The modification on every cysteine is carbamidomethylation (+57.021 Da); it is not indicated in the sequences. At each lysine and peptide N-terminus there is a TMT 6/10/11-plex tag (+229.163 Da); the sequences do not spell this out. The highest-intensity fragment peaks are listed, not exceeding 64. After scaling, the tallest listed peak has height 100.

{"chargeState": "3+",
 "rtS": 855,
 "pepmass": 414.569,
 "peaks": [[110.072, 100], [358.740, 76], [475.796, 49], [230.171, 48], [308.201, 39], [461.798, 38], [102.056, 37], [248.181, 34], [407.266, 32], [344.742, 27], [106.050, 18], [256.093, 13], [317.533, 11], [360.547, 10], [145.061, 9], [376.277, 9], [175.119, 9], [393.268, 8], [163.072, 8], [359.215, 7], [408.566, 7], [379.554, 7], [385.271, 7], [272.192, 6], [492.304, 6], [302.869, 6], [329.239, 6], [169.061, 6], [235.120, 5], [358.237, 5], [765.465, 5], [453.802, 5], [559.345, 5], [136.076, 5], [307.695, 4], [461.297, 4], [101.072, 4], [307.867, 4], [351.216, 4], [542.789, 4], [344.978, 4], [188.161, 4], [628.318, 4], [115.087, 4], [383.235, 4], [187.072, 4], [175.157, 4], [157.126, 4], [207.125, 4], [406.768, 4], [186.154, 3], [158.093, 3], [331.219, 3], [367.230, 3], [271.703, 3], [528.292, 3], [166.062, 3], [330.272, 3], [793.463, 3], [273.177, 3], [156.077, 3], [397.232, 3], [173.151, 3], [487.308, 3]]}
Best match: EKPHEGS
Match probability: 0.98
Explained intensity: 54%
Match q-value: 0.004
Protein's organism: Oreochromis niloticus
Precursor neutral mass: 1240.685 Da
Peptide ends: one end was not made by the enzyme
Order taken from the database: none
Marked peaks:
102.06 E immonium
106.05 y1
110.07 H immonium
145.06 y2-H2O
163.07 y2
169.06 internal EG-H2O
187.07 internal EG
207.13 internal PH-CO
230.17 intact tag
235.12 internal PH
331.22 a1
358.74 b2²⁺
359.22 b1
407.27 b3²⁺
408.57 p-H2O³⁺
475.80 b4²⁺

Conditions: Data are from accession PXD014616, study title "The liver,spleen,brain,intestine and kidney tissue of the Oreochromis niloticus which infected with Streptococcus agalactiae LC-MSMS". Sample: Oreochromis niloticus niloticus. The sample: fraction: 5. Protease used: trypsin. Which instrument and fragmentation? Q Exactive and HCD.